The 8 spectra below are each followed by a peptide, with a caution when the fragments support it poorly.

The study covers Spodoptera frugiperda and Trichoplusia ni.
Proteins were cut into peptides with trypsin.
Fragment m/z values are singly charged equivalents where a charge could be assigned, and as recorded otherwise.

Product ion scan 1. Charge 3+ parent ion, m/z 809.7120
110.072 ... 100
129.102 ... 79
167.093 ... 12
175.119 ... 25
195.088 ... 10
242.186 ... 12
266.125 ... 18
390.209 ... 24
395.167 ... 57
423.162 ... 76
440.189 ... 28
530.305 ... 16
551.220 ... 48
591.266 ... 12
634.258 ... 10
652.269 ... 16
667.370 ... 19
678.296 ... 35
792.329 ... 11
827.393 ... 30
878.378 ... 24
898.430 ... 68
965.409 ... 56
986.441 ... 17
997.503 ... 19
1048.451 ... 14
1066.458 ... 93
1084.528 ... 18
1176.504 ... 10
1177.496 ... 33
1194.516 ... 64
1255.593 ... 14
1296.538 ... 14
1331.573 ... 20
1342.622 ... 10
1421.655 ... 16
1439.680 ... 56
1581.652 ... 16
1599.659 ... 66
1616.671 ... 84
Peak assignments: {"110.07": "immonium H", "175.12": "y1", "242.19": "b2", "530.31": "y4", "827.39": "y6", "898.43": "y7", "986.44": "b9", "997.50": "y8", "1066.46": "b10-17", "1084.53": "y9", "1255.59": "y11", "1342.62": "y12", "1439.68": "y13"}
Match: LKEDQDGAEPSGNSVAC(+57.02)HNLQR isolated at M+2 [99%]
Elemental formula: C97H157N33O38S
Explained intensity: 35%
Precursor neutral mass: 2426.114 Da (M+2 peak)

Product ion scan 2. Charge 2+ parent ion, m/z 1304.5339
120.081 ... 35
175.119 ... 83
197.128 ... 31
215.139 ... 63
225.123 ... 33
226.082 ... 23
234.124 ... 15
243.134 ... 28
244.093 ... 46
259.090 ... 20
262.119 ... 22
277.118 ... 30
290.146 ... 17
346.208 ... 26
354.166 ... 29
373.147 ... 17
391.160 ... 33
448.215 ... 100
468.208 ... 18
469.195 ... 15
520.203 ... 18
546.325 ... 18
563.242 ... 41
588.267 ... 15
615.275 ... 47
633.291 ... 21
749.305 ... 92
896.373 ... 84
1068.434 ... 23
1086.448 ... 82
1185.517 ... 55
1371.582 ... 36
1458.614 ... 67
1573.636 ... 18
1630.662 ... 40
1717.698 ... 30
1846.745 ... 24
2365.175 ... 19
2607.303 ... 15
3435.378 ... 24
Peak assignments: {"120.08": "immonium F", "175.12": "y1", "215.14": "a2", "225.12": "b2-18", "226.08": "internal EN-18", "234.12": "internal NF-28", "243.13": "b2", "244.09": "internal EN", "259.09": "internal EE", "262.12": "internal NF", "277.12": "internal FE", "290.15": "y2", "354.17": "b3-18", "391.16": "internal ENF", "448.22": "y4", "468.21": "b4-18", "469.20": "b4-17", "520.20": "internal ENFE", "563.24": "y5", "615.28": "b5-18", "633.29": "b5", "749.31": "y7", "896.37": "y8", "1068.43": "y9-18", "1086.45": "y9", "1185.52": "y10", "1371.58": "y12", "1458.61": "y13", "1573.64": "y14", "1630.66": "y15", "1717.70": "y16", "1846.75": "y17"}
Match: EIENFEESGDSGEVW(+3.99)FGEDSADR [90%]
Elemental formula: C109H154N28O47
Mass error: +0.4 ppm
Explained intensity: 89%
Precursor neutral mass: 2607.053 Da

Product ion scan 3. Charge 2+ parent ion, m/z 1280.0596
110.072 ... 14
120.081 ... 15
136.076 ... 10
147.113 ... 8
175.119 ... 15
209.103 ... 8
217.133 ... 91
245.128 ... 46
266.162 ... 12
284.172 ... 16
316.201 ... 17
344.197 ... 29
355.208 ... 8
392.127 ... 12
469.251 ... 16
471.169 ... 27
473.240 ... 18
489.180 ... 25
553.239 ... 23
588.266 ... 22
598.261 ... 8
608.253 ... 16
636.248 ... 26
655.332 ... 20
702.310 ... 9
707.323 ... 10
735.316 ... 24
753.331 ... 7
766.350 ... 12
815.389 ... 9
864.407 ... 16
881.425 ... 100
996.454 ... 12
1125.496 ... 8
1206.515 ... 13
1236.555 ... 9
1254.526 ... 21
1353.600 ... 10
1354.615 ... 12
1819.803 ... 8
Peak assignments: {"110.07": "immonium H", "120.08": "immonium F", "147.11": "y1", "209.10": "internal AH", "217.13": "internal PF-28", "245.13": "internal PF", "266.16": "y2-18", "284.17": "y2", "344.20": "internal PFV", "355.21": "y3", "392.13": "b3", "469.25": "y4", "471.17": "b4-18", "473.24": "internal PFVE", "489.18": "b4", "588.27": "internal PFVED", "598.26": "internal PEWNA", "608.25": "a5", "636.25": "b5", "655.33": "y5", "702.31": "internal PFVEDN", "707.32": "a6", "735.32": "b6", "864.41": "y7-17", "881.43": "y7", "996.45": "y8", "1125.50": "y9", "1206.52": "b10", "1254.53": "y10", "1353.60": "y11", "1354.62": "y11 13C"}
Match: C(+39.99)FTPFVEDNLVEEDPEWNAHK [70%]
Precursor neutral mass: 2558.105 Da

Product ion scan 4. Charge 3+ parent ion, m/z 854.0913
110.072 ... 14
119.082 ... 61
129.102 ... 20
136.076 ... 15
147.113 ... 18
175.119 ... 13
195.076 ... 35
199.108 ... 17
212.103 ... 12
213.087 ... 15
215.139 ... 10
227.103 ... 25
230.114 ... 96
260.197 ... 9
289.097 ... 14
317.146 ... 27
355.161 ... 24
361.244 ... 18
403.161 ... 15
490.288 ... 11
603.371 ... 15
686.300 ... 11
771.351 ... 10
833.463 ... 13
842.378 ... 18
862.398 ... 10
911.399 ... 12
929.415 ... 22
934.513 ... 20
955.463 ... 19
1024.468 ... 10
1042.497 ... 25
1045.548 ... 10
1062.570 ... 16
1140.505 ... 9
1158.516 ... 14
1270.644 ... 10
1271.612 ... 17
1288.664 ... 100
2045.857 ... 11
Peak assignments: {"110.07": "immonium H", "129.10": "y1-18", "147.11": "y1", "199.11": "internal PE-28", "212.10": "b2-18", "213.09": "b2-17", "215.14": "internal TL", "227.10": "internal PE", "230.11": "b2", "260.20": "y2", "317.15": "b3", "355.16": "internal PEQ", "361.24": "y3", "490.29": "y4", "603.37": "y5", "686.30": "internal PEQTTE", "833.46": "y7", "934.51": "y8", "1045.55": "y9-17", "1062.57": "y9", "1140.51": "b11-18", "1158.52": "b11", "1270.64": "y11-18", "1271.61": "b12", "1288.66": "y11"}
Match: TQSPSNFTHSAIPEQTTEIETLK isolated at M+1 [99%]
Elemental formula: C110H175N29O41
Explained intensity: 65%
Precursor neutral mass: 2559.252 Da (M+1 peak)

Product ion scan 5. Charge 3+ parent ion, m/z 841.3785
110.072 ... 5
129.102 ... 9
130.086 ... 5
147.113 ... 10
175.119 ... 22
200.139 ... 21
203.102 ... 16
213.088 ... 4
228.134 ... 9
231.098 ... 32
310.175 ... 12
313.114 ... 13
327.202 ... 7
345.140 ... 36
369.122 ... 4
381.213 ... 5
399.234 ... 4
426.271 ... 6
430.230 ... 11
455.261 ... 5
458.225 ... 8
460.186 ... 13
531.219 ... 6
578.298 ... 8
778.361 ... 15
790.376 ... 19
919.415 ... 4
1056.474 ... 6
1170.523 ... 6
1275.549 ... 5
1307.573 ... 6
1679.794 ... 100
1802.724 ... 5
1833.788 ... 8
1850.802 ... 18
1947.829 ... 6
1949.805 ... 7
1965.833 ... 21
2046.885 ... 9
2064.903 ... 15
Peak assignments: {"110.07": "immonium H", "129.10": "y1-18", "130.09": "y1-17", "147.11": "y1", "200.14": "internal NI-28", "203.10": "a2", "213.09": "b2-18", "228.13": "internal NI", "231.10": "b2", "327.20": "internal NIV", "345.14": "b3", "430.23": "y4-17", "458.23": "b4", "578.30": "y5", "790.38": "y7", "919.42": "y8", "1056.47": "y9", "1170.52": "y10", "1307.57": "y11", "1833.79": "y17-17", "1850.80": "y17", "1947.83": "y18-18", "1965.83": "y18", "2046.89": "y19-18", "2064.90": "y19"}
Match: TENIVN(+0.98)GSGDLNHNHEPDMNSVK [85%] / TENIVNGSGDLN(+0.98)HNHEPDMNSVK [5%]
Elemental formula: C102H160N32O41S
Mass error: -0.1 ppm
Explained intensity: 58%
Precursor neutral mass: 2521.114 Da

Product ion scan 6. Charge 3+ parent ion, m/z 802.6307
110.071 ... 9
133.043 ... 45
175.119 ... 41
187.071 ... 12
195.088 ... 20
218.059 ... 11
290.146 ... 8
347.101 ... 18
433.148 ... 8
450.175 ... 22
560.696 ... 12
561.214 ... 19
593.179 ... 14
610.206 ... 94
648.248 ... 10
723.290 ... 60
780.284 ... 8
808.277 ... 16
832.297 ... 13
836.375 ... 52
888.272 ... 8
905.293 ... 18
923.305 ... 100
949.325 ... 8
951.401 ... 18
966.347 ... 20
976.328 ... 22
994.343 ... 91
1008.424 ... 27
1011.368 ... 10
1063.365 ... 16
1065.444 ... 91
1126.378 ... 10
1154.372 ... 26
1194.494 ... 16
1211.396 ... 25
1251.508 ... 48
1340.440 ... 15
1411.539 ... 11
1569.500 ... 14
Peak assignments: {"110.07": "immonium H", "133.04": "immonium C(cam)", "175.12": "y1", "187.07": "internal DA", "195.09": "b2", "218.06": "internal C(+57.02)G", "290.15": "y2", "347.10": "internal C(+57.02)DA", "433.15": "y3-17", "450.18": "y3", "561.21": "b5", "593.18": "y4-17", "610.21": "y4", "648.25": "b6", "723.29": "y5", "780.28": "a7", "808.28": "b7", "836.38": "y6", "905.29": "b8-18", "923.31": "b8", "951.40": "y7", "966.35": "a9", "976.33": "b9-18", "994.34": "b9", "1008.42": "y8", "1065.44": "y9", "1126.38": "a10", "1154.37": "b10", "1194.49": "y10", "1211.40": "b11", "1251.51": "y11", "1340.44": "b12", "1411.54": "y12", "1569.50": "b15"}
Match: GHNHDSC(+57.02)DAC(+57.02)GEGGDLIC(+57.02)C(+57.02)DR isolated at M+1 [99%]
Elemental formula: C89H137N33O38S4
Explained intensity: 94%
Precursor neutral mass: 2404.870 Da (M+1 peak)

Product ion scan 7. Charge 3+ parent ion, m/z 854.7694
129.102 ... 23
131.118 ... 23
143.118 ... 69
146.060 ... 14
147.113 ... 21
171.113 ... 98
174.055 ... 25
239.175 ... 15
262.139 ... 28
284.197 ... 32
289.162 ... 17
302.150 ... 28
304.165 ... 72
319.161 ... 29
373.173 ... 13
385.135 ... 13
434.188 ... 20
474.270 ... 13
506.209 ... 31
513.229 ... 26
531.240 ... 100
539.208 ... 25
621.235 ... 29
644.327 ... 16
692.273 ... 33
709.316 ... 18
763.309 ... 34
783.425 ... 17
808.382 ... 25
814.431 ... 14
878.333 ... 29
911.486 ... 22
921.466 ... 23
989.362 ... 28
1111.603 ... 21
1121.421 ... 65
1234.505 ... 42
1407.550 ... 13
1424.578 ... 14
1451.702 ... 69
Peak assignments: {"129.10": "y1-18", "147.11": "y1", "262.14": "y2", "284.20": "internal AVI", "319.16": "y3", "385.14": "internal PN(+0.98)GD", "434.19": "y4", "513.23": "y5-18", "531.24": "y5", "539.21": "internal PPNDD", "644.33": "y6", "783.43": "b7", "814.43": "y8", "911.49": "b8", "1111.60": "b10", "1451.70": "y14"}
Match: KEVEPTVQLSPPNDDVAVIPN(+0.98)GDK [90%]
Elemental formula: C111H180N28O41
Mass error: +0.1 ppm
Explained intensity: 38%
Protein: Nuclear valosin-containing protein-like (LOC118267430, A0A2H1WAY0)
Residues: 444-467
Species: Spodoptera frugiperda
Precursor neutral mass: 2561.286 Da

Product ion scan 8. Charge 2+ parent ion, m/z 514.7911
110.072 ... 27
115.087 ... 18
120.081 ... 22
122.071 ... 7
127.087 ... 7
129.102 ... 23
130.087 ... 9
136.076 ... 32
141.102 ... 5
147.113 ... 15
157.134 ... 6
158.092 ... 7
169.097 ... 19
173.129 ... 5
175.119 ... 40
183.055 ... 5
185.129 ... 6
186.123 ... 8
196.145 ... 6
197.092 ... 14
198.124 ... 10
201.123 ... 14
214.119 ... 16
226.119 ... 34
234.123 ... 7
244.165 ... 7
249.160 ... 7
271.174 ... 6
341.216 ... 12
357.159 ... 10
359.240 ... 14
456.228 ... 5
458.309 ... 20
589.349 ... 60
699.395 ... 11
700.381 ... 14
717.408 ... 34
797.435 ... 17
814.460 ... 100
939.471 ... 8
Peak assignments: {"157.13": "internal AL-28", "158.09": "y1-17", "175.12": "y1", "185.13": "internal AL", "186.12": "a2", "197.09": "b2-17", "198.12": "internal PQ-28", "214.12": "b2", "226.12": "internal PQ", "271.17": "y2-17", "357.16": "internal PQM", "359.24": "y3", "456.23": "internal PQMV", "458.31": "y4", "589.35": "y5", "700.38": "y6-17", "717.41": "y6", "797.44": "y7-17", "814.46": "y7"}
Match: VNPQMVALR isolated at M+1 [99%]
Elemental formula: C44H78N14O12S
Explained intensity: 61%
Precursor neutral mass: 1027.568 Da (M+1 peak)